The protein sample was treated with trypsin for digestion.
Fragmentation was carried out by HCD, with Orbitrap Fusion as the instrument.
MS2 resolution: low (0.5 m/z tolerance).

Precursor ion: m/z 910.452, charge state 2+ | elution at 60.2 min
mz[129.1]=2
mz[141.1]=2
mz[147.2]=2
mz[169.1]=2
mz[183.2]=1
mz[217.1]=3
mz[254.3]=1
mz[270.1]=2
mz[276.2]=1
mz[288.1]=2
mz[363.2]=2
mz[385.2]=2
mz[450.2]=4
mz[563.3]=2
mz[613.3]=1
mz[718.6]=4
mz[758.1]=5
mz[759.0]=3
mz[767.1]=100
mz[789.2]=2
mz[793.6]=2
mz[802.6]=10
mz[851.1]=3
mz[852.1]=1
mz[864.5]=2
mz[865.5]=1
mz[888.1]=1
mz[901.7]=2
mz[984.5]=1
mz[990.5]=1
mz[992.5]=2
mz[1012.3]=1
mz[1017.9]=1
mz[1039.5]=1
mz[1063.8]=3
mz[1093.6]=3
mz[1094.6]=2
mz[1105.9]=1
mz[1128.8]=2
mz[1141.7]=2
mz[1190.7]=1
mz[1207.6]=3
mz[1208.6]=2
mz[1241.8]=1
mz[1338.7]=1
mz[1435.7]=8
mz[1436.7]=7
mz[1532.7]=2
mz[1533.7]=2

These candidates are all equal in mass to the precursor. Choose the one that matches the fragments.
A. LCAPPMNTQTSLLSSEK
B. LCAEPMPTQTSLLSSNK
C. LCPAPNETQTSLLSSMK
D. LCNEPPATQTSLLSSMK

A (LCAPPMNTQTSLLSSEK). b and y ions matched to peaks: 19 for A, 6 for B, 8 for C and 3 for D.

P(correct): 99%
Fragment annotation: 276.2 is y2, 450.2 is y4, 563.3 is y5, 1093.6 is y10, 1207.6 is y11, 1435.7 is y13, 718.6 is y13^2, 767.1 is y14^2, 802.6 is y15^2, 217.1 is b2, 288.1 is b3, 385.2 is b4, 613.3 is b6, 1039.5 is b10-H2O, 901.7 is parent-H2O^2, 1094.6 is y10 iso1, 1208.6 is y11 iso1, 1436.7 is y13 iso1